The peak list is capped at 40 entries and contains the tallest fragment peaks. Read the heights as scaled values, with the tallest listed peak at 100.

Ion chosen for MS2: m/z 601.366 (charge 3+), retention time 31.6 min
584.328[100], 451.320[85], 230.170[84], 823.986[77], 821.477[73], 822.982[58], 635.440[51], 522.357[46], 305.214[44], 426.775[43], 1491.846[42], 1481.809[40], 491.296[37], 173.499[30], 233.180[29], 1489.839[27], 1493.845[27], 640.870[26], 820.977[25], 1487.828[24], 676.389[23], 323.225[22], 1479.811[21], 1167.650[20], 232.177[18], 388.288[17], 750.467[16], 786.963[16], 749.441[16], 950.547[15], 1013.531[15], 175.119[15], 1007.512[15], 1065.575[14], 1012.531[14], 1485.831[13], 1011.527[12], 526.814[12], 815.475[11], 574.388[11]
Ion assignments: 584.328 [b5²⁺]; 451.320 [y1]; 635.440 [y3]; 522.357 [y2]; 305.214 [tag ion]; 426.775 [b2²⁺]; 491.296 [b3²⁺]; 640.870 [b6²⁺]; 676.389 [b7²⁺]; 1167.650 [b5]; 750.467 [y4]; 950.547 [y6]; 1065.575 [y7]; 526.814 [b4²⁺]
Peptide: (tmtpro)-K(tmtpro)DEADLAK(tmtpro)
Confidence: 0.99
Mods: a TMTpro tag on the N-terminus, a TMTpro tag on K1 and a TMTpro tag on K8
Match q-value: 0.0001
Protein: ATP-dependent RNA helicase DHX29 (Dhx29, D3ZHW0)
Location: 1118-1125
Species: Rattus norvegicus

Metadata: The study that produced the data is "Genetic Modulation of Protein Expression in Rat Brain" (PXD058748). This one is from Rattus norvegicus. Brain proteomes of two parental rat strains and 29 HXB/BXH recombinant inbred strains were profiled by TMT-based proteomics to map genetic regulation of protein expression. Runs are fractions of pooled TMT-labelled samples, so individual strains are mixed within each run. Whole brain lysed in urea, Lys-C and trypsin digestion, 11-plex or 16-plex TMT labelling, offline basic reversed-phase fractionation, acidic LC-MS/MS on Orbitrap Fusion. The sample: material: whole brain. Digestion was done with trypsin. Note that the data were acquired on Orbitrap Fusion with HCD fragmentation.